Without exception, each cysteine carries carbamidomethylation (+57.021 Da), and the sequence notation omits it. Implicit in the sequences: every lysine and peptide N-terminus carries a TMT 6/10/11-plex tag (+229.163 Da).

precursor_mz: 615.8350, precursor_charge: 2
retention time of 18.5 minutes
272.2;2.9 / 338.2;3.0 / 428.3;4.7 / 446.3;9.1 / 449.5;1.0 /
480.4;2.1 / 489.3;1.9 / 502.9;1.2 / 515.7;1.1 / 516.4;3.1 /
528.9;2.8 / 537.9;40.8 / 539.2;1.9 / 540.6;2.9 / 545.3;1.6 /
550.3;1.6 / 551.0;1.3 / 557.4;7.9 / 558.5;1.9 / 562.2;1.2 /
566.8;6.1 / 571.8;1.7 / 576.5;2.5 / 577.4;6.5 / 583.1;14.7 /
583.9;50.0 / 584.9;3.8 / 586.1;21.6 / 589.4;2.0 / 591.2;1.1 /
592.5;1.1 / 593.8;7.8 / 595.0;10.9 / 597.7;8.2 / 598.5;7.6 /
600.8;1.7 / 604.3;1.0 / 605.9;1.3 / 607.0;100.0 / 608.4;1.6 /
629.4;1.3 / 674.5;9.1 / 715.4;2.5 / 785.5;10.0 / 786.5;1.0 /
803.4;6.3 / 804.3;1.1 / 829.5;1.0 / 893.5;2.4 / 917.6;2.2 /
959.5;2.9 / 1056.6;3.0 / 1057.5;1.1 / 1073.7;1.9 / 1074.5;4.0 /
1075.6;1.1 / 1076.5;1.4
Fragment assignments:
y_2+ +PR: 272.2
y_4+ +ER: 557.4
y_6+ +VE: 785.5
b_2+ +TD: 446.3
b_4+ +VE: 674.5
b_5+ +E: 803.4
b_6+ +R: 959.5
b_7+ +P: 1056.6
precursor-H2O++: 607.0
y_4+ M+1: 558.5
y_6+ M+1: 786.5
b_5+ M+1: 804.3
b_7+ M+1: 1057.5
Best match: TDVEERPR
ID confidence: 0.98
Monoisotopic mass: 1229.6567 Da
Intensity explained: 39%
Observed mass: 1229.655 Da
Stretches of unproven order: T1-D2, V3-E4

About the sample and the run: Derived from Homo sapiens. Proteins were cut into peptides with trypsin. Precursors were fragmented using CID; instrument: Orbitrap Fusion Lumos. MS2 resolution: low (0.5 m/z tolerance).